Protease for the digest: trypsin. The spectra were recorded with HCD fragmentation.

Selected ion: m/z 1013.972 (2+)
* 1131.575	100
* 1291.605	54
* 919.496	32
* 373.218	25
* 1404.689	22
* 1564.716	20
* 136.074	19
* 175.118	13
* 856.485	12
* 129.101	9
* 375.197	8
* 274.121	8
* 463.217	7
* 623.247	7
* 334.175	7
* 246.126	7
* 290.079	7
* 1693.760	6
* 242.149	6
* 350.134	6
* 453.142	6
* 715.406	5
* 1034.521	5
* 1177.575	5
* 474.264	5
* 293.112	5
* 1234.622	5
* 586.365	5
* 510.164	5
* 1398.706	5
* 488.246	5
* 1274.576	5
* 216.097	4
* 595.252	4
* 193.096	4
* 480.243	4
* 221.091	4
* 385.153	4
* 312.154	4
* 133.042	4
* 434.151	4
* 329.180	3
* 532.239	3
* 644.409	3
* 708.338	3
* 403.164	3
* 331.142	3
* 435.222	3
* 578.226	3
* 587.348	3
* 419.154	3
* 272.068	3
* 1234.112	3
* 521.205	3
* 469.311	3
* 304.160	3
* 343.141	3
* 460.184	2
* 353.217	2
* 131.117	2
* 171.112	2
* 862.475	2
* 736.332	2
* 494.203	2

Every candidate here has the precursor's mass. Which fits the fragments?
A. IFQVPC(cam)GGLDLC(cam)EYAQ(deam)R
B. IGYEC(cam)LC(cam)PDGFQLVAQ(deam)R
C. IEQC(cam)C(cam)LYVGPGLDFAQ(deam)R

Choose B, IGYEC(cam)LC(cam)PDGFQLVAQ(deam)R. Matched b and y fragment ions: 3 for A, 19 for B and 3 for C.

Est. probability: 99%
Assigned peaks: 175.118 = y1, 304.160 = y2, 375.197 = y3, 474.264 = y4, 587.348 = y5, 715.406 = y6, 862.475 = y7, 919.496 = y8, 1034.521 = y9, 1131.575 = y10, 1291.605 = y11, 1404.689 = y12, 1564.716 = y13, 1693.760 = y14, 171.112 = b2, 334.175 = b3, 463.217 = b4, 623.247 = b5, 736.332 = b6, 1274.576 = y11-NH3, 435.222 = a4, 595.252 = a5, 708.338 = a6, 193.096 = int. GY-CO, 221.091 = int. GY, 242.149 = int. QL, 246.126 = int. C(cam)L-CO, 272.068 = int. EC(cam)-H2O, 274.121 = int. C(cam)L, 290.079 = int. EC(cam), 293.112 = int. YE, 350.134 = int. GYE, 385.153 = int. EC(cam)L-H2O, 403.164 = int. EC(cam)L, 434.151 = int. C(cam)LC(cam), 453.142 = int. YEC(cam), 510.164 = int. GYEC(cam), 133.042 = immonium C(cam), 136.074 = immonium Y